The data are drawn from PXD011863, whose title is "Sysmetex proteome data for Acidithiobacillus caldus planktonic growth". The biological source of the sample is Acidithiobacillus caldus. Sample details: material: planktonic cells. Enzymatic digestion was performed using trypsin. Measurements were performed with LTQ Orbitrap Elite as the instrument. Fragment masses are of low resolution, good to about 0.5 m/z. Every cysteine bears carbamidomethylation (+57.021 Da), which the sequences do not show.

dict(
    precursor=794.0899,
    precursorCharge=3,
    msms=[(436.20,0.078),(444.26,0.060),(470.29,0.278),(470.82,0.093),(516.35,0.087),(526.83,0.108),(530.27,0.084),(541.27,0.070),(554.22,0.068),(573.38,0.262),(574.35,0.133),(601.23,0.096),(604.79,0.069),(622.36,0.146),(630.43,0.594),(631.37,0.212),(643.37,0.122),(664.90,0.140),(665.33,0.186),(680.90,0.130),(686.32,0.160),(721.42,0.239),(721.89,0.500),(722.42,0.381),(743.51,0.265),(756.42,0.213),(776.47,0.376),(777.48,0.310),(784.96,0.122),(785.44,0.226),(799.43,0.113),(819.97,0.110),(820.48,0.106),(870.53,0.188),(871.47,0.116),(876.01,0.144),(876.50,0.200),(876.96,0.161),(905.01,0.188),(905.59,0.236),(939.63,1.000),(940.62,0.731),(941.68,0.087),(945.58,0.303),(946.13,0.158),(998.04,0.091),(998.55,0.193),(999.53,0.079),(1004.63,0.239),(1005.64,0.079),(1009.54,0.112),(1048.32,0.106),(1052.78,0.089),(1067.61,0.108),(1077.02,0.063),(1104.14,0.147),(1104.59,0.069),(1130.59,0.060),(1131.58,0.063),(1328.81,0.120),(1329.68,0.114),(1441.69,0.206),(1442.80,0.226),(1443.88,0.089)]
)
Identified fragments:
y4: 516.35
y5 +G: 573.38
y6 +G: 630.43
y7 +I: 743.51
y9 +PV: 939.63
y10 +L: 1052.78
b7: 686.32
b8 +L: 799.43
b9 +A: 870.53
b10 +Q: 998.55
b13 +MAQ: 1328.81
b13++: 664.90
b14 +L: 1441.69
b14++: 721.42
b17++ +PVI: 876.01
y5 13C: 574.35
y6 13C: 631.37
b9 13C: 871.47
y9 13C: 940.62
b10 13C: 999.53
b13 13C: 1329.68
b14 13C: 1442.80
Candidate: EADLDAALAQMAQLPVIGGEVLR - very likely
PTMs: none
Precursor error: +0.5 ppm
Intensity explained: 45%
Bonds covered: 10 of 22
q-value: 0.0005
Protein: Homoserine dehydrogenase (BAE27_04105, A0A1E7YPW7)
Location: 409-431
Order taken from the database: E1-A7, M11-Q13, P15-V16, E20-R23